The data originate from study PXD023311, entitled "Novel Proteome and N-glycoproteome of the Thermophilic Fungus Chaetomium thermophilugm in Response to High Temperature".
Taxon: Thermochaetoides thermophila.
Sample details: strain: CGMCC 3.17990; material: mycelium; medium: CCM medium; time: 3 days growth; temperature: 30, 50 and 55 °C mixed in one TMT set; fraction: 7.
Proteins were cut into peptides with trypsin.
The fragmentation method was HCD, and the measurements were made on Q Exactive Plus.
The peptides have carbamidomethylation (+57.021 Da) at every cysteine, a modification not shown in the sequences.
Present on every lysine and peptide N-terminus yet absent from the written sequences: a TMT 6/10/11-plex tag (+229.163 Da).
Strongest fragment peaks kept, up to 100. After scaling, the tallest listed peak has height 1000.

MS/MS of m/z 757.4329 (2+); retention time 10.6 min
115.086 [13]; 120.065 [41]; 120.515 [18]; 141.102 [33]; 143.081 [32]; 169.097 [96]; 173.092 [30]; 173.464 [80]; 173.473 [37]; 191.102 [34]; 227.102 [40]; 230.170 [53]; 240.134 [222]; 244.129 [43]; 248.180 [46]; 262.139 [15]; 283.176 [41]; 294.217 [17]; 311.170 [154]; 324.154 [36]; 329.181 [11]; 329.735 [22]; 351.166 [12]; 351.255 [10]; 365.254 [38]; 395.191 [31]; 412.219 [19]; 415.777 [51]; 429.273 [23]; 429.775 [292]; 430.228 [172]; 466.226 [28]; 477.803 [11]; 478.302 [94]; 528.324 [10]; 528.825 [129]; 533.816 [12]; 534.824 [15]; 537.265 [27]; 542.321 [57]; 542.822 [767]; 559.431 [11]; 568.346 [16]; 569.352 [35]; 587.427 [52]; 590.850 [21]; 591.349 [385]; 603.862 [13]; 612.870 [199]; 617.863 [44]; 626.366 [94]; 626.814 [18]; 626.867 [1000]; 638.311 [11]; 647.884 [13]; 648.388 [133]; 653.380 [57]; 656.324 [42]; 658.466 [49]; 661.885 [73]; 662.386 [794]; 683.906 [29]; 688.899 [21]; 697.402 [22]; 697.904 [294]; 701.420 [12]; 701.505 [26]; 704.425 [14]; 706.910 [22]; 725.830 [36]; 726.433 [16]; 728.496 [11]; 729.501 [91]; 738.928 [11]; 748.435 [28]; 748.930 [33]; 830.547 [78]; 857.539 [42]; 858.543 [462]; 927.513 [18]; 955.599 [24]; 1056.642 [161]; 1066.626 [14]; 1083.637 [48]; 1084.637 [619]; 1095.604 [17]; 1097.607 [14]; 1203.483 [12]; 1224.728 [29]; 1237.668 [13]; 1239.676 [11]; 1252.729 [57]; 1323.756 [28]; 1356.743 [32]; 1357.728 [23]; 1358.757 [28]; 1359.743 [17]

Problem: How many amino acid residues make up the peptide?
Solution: A total of 11 residues.

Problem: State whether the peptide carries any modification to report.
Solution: The answer is no.

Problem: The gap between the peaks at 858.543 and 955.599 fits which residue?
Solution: Taking the difference yields 97.056, in agreement with proline (P), residue mass 97.053.

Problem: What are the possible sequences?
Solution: KAAEPEPAAAT
Confidence: 0.99

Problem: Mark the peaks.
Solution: internal AA-CO 115.086 | y1 120.065 | internal PA-CO 141.102 | internal AA 143.081 | internal PA 169.097 | y2-H2O 173.092 | y2 191.102 | internal EP 227.102 | intact tag 230.170 | internal PAA 240.134 | y3-H2O 244.129 | y3 262.139 | internal PAAA 311.170 | internal PEP 324.154 | internal PEPA 395.191 | y5-H2O 412.219 | y5 430.228 | internal PEPAA 466.226 | b5++ 478.302 | b6-H2O++ 533.816 | internal PEPAAA 537.265 | b6++ 542.822 | a1 559.431 | b1 587.427 | b7++ 591.349 | b8-H2O++ 617.863 | b8++ 626.867 | y7-H2O 638.311 | b9-H2O++ 653.380 | y7 656.324 | b2 658.466 | b9++ 662.386 | b10-H2O++ 688.899 | b10++ 697.904 | a3 701.505 | b3 729.501 | prec-H2O++ 748.435 | a4 830.547 | b4 858.543 | b5 955.599 | a6 1056.642 | b6-H2O 1066.626 | b6 1084.637 | a8 1224.728 | b8 1252.729 | b9 1323.756

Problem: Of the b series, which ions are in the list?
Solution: b1, b2, b3, b4, b5, b6, b7, b8, b9 and b10.

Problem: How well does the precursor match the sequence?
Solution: Using the theoretical m/z of 757.4350, one obtains an error of -2.7 ppm.

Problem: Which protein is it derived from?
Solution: Meiotic expression up-regulated protein 6 PH domain-containing protein (CTHT_0073550, G0SHV9, Chaetomium thermophilum), residues 307 to 317.